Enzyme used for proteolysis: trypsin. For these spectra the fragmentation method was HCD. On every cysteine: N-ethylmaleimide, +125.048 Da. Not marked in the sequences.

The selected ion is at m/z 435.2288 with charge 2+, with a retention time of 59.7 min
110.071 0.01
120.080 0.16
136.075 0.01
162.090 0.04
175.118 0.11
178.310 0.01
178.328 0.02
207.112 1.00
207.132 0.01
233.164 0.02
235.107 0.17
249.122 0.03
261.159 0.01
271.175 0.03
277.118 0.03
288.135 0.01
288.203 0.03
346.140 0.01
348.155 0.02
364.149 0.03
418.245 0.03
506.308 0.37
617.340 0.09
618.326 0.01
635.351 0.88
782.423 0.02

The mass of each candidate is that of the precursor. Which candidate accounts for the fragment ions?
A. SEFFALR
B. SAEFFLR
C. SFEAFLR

C - SFEAFLR.

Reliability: almost certain, 99%
Fragment matches:
175.12	y1
288.20	y2
506.31	y4
635.35	y5
782.42	y6
235.11	b2
364.15	b3
271.18	y2-NH3
418.25	y3-NH3
617.34	y5-H2O
618.33	y5-NH3
346.14	b3-H2O
207.11	a2
233.16	internal-FL-CO
249.12	internal-FE-CO
261.16	internal-FL
277.12	internal-FE
348.16	internal-FEA
120.08	imm(F)